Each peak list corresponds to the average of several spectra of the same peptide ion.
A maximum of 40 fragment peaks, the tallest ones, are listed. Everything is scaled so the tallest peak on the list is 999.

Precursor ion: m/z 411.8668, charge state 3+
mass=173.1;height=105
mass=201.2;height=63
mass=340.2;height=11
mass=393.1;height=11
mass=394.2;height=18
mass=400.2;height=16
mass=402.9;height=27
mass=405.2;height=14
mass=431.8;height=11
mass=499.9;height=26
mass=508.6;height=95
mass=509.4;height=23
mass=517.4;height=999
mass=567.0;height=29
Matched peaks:
y9^2+: 517.4
y10^2+: 567.0
b2: 201.2
a2: 173.1
y9-18^2+ or y9-17^2+: 508.6
Best candidate: TVGNHNEAYTK (prob. 0.90)
PTMs: none
Theoretical neutral mass: 1232.5786 Da
Order not fixed by the main ion series: G3-K11

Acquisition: Sample source (organism): Schizosaccharomyces pombe. Peptide fragmentation: CID. Fragments were measured at unit resolution, so match them within 0.5 m/z.